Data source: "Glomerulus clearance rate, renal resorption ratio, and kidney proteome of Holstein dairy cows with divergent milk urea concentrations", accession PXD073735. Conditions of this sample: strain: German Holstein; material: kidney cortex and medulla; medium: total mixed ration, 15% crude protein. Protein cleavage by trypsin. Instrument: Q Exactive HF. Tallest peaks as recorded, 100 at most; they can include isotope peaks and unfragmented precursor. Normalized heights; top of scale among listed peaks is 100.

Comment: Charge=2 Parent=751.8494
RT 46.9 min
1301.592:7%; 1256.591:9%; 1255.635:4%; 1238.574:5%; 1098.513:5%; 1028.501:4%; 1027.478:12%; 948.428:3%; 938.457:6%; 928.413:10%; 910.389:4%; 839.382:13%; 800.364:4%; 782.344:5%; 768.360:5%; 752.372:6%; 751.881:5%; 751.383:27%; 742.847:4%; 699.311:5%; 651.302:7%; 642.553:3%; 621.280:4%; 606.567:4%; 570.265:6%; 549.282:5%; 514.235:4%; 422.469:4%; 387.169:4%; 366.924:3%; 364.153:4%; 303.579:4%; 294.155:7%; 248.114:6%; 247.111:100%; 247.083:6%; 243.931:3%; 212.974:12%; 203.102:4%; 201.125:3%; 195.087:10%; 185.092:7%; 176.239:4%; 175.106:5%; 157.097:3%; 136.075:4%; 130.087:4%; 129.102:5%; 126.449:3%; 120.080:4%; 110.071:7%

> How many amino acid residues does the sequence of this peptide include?
Length: 14 residues.

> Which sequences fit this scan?
GHVFEETQVAGTPM
Match confidence: 0.99

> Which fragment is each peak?
Imm-H 110.071
Imm-F 120.080
b(2) 195.087
y(2) 247.111
y(2) M+1 248.114
b(3) 294.155
y(4)-H2O 387.169
b(5) 570.265
b(6) 699.311
parent-H2O 2+ 742.847
b(7)-H2O 782.344
b(7) 800.364
b(8) 928.413
b(9) 1027.478
b(10) 1098.513
b(12)-H2O 1238.574
b(12) 1256.591